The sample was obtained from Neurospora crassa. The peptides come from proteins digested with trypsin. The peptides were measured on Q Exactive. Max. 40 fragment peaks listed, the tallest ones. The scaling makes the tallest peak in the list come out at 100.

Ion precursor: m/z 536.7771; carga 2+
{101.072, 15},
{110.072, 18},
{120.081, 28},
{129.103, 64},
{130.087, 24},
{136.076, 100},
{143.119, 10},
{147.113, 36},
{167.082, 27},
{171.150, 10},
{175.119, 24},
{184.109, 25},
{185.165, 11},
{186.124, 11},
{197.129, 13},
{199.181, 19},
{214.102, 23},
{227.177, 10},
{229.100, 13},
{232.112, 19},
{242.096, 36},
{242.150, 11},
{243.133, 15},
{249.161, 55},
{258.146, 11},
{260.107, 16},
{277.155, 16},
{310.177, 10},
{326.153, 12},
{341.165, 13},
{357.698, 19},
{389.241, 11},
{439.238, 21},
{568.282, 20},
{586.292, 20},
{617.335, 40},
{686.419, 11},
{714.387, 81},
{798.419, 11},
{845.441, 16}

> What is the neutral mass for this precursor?
Result 1071.540 Da; calc: (m/z − 1.00728) × 2.

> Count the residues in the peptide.
Residues: 9.

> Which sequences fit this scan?
QMVPPMLEK
Assignment confidence: very high, 99%

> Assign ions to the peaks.
147.113,y1
389.241,y3
617.335,y5
714.387,y6
357.698,y6++
260.107,b2
129.103,y1-H2O
130.087,y1-NH3
258.146,y2-H2O
242.096,b2-H2O
341.165,b3-H2O
101.072,a1
232.112,a2
326.153,internal-PPM
439.238,internal-PPML
568.282,internal-PPMLE